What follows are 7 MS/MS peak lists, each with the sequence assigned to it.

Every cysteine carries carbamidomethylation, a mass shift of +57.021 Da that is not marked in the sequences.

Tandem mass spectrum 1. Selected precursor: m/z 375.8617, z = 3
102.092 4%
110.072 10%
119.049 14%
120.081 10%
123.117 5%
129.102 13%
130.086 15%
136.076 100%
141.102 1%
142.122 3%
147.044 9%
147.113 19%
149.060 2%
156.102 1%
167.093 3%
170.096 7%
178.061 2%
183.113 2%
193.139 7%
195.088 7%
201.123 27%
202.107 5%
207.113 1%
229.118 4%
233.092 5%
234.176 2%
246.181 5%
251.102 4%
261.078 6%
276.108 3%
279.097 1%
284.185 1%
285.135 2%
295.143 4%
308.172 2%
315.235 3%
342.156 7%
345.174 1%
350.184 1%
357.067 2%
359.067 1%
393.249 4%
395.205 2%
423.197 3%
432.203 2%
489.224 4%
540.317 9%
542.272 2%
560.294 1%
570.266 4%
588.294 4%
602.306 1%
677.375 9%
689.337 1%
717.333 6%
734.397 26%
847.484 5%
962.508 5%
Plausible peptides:
1) YDLGHFFVK - very high
Mods: none
Calculated monoisotopic mass: 1124.5655 Da
Mass error: -2.0 ppm
Matched intensity: 73%
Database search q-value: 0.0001
From protein: Flavin reductase (NADPH) (blvrb, A0A8M1N0W6)
Fragment assignments:
110.072	H immonium
120.081	F immonium
129.102	y1-H2O
130.086	y1-NH3
136.076	Y immonium
147.113	y1
167.093	int. GH-CO
195.088	int. GH
201.123	int. DL-CO
229.118	int. DL
246.181	y2
251.102	a2
279.097	b2
285.135	int. HF
295.143	int. FF
308.172	int. LGH
342.156	int. GHF
393.249	y3
423.197	int. DLGH
432.203	int. HFF
489.224	int. GHFF
540.317	y4
677.375	y5
734.397	y6
847.484	y7
962.508	y8

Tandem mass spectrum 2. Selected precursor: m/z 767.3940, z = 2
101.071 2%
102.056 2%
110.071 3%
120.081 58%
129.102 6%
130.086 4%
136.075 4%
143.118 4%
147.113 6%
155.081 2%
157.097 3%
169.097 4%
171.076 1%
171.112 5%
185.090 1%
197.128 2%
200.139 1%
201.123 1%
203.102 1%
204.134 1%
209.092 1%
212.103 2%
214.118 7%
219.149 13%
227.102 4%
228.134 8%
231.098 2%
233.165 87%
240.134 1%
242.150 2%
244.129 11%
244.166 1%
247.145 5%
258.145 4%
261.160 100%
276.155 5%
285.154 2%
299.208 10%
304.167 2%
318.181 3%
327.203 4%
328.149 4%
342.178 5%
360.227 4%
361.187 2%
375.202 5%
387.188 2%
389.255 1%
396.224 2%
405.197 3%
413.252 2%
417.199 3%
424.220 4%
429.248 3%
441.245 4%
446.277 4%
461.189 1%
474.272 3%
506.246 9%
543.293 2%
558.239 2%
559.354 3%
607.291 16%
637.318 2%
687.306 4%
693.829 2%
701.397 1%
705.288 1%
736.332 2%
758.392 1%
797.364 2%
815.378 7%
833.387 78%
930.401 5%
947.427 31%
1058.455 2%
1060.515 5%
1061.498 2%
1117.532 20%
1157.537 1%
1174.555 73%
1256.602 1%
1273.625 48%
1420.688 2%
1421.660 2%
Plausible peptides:
1) IFVGGLNPETTEEK - very high
Mods: none
Calculated monoisotopic mass: 1532.7722 Da
Mass error: +0.8 ppm
Matched intensity: 88%
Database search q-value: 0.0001
From protein: Heterogeneous nuclear ribonucleoprotein A/B (hnrnpabb, Q6NYA1)
Fragment assignments:
102.056	E immonium
120.081	F immonium
129.102	y1-H2O
130.086	y1-NH3
143.118	int. GL-CO
147.113	y1
157.097	int. VG
171.112	int. GL
185.090	int. TT-H2O
200.139	int. LN-CO
203.102	int. TT
209.092	int. PE-H2O
212.103	int. NP
214.118	int. VGG
219.149	int. FV-CO
227.102	int. PE
228.134	int. LN
231.098	int. ET
233.165	a2
247.145	int. FV
258.145	y2-H2O
261.160	b2
276.155	y2
285.154	int. GLN
304.167	int. FVG
327.203	int. VGGL
328.149	int. PET
342.178	int. GGLN
360.227	b3
361.187	int. FVGG
387.188	y3-H2O
405.197	y3
417.199	y7²⁺
446.277	a5
461.189	int. ETTE
474.272	b5
506.246	y4
558.239	int. PETTE
607.291	y5
637.318	y12²⁺
701.397	b7
736.332	y6
758.392	p-H2O²⁺
815.378	y7-H2O
833.387	y7
930.401	y8-NH3
947.427	y8
1060.515	y9
1117.532	y10
1157.537	y11-NH3
1174.555	y11
1256.602	y12-NH3
1273.625	y12
1420.688	y13

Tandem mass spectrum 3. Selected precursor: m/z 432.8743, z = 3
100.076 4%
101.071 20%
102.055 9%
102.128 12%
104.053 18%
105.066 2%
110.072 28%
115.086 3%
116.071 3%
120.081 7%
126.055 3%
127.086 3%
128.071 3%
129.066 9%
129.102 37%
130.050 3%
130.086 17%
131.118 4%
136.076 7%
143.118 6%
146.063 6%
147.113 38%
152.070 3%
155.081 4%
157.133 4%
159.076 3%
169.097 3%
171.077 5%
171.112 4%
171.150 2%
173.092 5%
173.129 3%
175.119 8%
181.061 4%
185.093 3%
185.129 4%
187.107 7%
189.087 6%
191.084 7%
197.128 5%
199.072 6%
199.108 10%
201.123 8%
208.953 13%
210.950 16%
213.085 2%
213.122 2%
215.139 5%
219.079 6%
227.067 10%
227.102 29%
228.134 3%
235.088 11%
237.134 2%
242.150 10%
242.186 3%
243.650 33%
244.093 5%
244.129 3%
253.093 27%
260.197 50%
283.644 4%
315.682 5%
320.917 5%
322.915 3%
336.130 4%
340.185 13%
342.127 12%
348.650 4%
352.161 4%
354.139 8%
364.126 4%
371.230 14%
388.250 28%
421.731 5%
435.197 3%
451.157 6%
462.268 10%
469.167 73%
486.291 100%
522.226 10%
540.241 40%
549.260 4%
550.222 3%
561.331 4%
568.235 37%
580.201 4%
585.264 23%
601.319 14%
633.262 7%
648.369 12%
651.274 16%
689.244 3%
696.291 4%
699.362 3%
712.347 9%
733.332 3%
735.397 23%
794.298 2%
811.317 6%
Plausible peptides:
1) SEHDVQDPELK - very high
Mods: none
Calculated monoisotopic mass: 1295.5994 Da
Mass error: +1.3 ppm
Matched intensity: 62%
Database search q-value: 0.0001
From protein: Novel protein similar to human proliferation-associated 2G4 protein (PA2G4) (pa2g4a, Q8AW82)
Fragment assignments:
101.071	Q immonium
102.055	E immonium
110.072	H immonium
129.102	y1-H2O
130.086	y1-NH3
147.113	y1
185.093	int. DP-CO
189.087	a2
199.072	b2-H2O
199.108	int. PE-CO
213.085	int. DP
227.102	int. PE
228.134	int. VQ
235.088	b4²⁺
242.186	y2-H2O
243.650	y4²⁺
244.093	int. QD
253.093	int. HD
260.197	y2
336.130	b3-H2O
340.185	int. PEL
342.127	int. DPE
348.650	b6²⁺
352.161	int. HDV
354.139	b3
371.230	y3-H2O
451.157	b4-H2O
469.167	b4
486.291	y4
540.241	a5
550.222	b5-H2O
568.235	b5
601.319	y5
696.291	b6
712.347	y6-NH3
794.298	b7-NH3
811.317	b7

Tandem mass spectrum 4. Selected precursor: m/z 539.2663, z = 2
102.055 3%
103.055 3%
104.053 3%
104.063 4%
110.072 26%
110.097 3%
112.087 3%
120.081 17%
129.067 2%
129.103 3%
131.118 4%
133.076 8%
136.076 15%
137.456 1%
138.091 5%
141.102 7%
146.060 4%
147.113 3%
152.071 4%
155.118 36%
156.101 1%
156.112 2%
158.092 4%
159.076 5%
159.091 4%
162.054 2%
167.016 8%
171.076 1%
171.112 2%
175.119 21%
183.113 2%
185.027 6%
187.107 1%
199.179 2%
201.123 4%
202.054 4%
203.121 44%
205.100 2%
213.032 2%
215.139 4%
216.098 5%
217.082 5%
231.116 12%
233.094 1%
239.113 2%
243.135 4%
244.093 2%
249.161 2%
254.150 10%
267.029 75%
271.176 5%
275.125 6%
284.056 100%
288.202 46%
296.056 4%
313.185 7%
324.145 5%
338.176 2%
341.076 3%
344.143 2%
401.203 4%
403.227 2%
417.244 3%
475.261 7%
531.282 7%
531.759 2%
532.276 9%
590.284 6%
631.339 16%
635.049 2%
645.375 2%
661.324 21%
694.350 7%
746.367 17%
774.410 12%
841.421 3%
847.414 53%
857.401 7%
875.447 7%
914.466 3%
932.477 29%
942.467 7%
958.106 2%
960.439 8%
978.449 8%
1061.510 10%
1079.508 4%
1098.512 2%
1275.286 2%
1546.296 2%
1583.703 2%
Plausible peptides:
1) VMTDVEDLR - very high
Mods: none
Calculated monoisotopic mass: 1076.5172 Da
Mass error: +0.8 ppm
Matched intensity: 31%
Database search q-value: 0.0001
From protein: Apolipoprotein A-Ia (apoa1a, O42363)
Fragment assignments:
102.055	E immonium
104.053	M immonium
112.087	R-NH3 immonium
158.092	y1-NH3
175.119	y1
203.121	a2
231.116	b2
271.176	y2-NH3
288.202	y2
344.143	int. DVE
403.227	y3
532.276	y4
631.339	y5
746.367	y6
847.414	y7
960.439	y8-H2O
978.449	y8

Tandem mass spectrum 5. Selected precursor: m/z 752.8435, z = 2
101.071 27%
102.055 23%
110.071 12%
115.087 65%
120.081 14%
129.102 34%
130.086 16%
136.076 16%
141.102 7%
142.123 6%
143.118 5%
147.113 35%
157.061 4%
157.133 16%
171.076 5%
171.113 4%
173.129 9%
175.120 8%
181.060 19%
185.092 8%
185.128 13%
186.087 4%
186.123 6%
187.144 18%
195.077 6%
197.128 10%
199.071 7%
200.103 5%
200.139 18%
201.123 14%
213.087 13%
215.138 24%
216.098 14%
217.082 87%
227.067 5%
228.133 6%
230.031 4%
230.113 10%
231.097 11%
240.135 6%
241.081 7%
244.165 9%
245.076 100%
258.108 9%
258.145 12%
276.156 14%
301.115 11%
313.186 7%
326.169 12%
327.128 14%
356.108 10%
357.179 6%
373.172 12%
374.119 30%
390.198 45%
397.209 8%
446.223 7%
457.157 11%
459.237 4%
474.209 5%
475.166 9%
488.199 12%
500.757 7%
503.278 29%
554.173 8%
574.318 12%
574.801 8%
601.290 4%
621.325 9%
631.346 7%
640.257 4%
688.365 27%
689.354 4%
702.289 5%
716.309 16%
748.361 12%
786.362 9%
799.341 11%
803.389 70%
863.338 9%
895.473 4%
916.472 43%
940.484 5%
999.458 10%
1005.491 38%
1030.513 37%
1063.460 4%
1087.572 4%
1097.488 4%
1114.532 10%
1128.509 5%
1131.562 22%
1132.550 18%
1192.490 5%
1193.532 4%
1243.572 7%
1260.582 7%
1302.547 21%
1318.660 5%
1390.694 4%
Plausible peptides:
1) DEETNLDNALNEK - very high
Mods: none
Calculated monoisotopic mass: 1503.6689 Da
Mass error: +2.4 ppm
Matched intensity: 56%
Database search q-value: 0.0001
From protein: Monocarboxylate transporter 1b isoform X1 (slc16a1b, A0AC58G6H7)
Fragment assignments:
102.055	E immonium
129.102	y1-H2O
130.086	y1-NH3
147.113	y1
157.133	int. AL-CO
185.128	int. AL
186.087	int. NA
200.139	int. NL-CO
213.087	int. ET-H2O
216.098	int. TN
217.082	a2
227.067	b2-H2O
228.133	int. NL
231.097	int. ET
245.076	b2
258.145	y2-H2O
276.156	y2
301.115	int. DNA
356.108	b3-H2O
357.179	int. LNE
373.172	y3-NH3
374.119	b3
390.198	y3
457.157	b4-H2O
475.166	b4
503.278	y4
574.318	y5
688.365	y6
702.289	b6
786.362	y7-NH3
803.389	y7
916.472	y8
1030.513	y9
1114.532	y10-NH3
1131.562	y10
1243.572	y11-NH3

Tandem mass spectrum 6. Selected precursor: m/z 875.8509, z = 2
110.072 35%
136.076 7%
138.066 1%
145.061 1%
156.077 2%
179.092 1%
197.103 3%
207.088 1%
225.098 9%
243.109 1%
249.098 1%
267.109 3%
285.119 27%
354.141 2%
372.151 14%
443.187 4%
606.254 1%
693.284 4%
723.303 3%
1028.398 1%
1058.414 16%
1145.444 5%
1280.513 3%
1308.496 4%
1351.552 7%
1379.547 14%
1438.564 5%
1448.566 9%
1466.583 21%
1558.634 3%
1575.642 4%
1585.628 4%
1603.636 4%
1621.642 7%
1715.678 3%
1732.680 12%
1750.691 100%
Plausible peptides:
1) SGGSYRDGYDSYASHE - very high
Mods: none
Calculated monoisotopic mass: 1749.6867 Da
Mass error: +0.3 ppm
Matched intensity: 87%
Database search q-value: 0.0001
From protein: Cold inducible RNA binding protein b isoform X1 (cirbpb, A0AC58IF24)
Fragment assignments:
110.072	H immonium
136.076	Y immonium
145.061	b2
197.103	int. SH-CO
207.088	int. SH-H2O
225.098	int. SH
267.109	y2-H2O
285.119	y2
354.141	y3-H2O
372.151	y3
443.187	y4
606.254	y5
693.284	y6
723.303	b7
1028.398	y9
1058.414	b10
1145.444	b11
1351.552	a13
1379.547	b13
1448.566	b14-H2O
1466.583	b14
1575.642	a15
1585.628	b15-H2O
1603.636	b15
1750.691	p

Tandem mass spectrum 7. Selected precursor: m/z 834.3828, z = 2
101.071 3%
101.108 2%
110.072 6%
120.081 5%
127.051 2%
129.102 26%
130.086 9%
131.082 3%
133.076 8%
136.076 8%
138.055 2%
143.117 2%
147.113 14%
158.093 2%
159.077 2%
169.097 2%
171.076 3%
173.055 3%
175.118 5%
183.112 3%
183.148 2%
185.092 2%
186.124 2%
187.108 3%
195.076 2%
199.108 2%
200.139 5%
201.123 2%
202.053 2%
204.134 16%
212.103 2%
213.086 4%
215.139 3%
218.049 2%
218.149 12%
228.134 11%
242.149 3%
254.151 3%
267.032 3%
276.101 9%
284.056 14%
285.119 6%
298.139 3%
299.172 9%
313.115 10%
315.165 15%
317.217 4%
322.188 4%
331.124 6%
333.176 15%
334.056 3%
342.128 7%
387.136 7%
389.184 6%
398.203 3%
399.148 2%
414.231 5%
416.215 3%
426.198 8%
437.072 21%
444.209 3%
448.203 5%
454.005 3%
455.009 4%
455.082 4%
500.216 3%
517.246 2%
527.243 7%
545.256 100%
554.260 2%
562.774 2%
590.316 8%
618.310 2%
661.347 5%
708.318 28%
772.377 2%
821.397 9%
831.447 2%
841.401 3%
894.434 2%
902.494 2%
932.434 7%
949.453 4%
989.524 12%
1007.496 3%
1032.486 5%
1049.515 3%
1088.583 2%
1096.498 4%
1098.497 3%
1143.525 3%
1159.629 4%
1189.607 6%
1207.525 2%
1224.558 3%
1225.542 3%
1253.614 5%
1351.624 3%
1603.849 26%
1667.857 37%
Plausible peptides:
1) GDGTLQM(ox)QLYPDEGK - very high
Mods: oxidation on M7
Calculated monoisotopic mass: 1666.7509 Da
Mass error: +0.1 ppm
Matched intensity: 53%
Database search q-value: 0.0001
From protein: Sodium/potassium-transporting ATPase subunit beta (atp1b3b, Q9DGI4)
Fragment assignments:
101.071	Q immonium
101.108	K immonium
129.102	y1-H2O
130.086	y1-NH3
131.082	int. GT-CO
136.076	Y immonium
147.113	y1
159.077	int. GT
173.055	b2
185.092	int. PD-CO
186.124	y2-H2O
187.108	y2-NH3
204.134	y2
213.086	int. PD
215.139	int. TL
242.149	int. LQ
276.101	int. QM(ox)
313.115	b4-H2O
315.165	y3-H2O
331.124	b4
333.176	y3
342.128	int. PDE
389.184	int. LQM(ox)
399.148	int. PDEG
416.215	a5
426.198	b5-H2O
444.209	b5
448.203	y4
517.246	int. LQM(ox)Q
527.243	y5-H2O
545.256	y5
554.260	b6-H2O
708.318	y6
821.397	y7
932.434	y8-NH3
949.453	y8
1096.498	y9
1207.525	y10-NH3
1224.558	y10

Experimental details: Organism: Danio rerio. The study tests how loss of Opa1, the gene behind autosomal optic atrophy, affects mitochondrial proteins in vivo, using zebrafish opa1 crispant larvae. Heads of opa1 crispant and buffer-injected control larvae at about 123 hours post fertilisation were compared by label-free proteomics. The proteins underwent trypsin digestion. Measured on Q Exactive. Peaks come from MaxQuant's processed lists, in which most multiply charged fragments are given as 1+.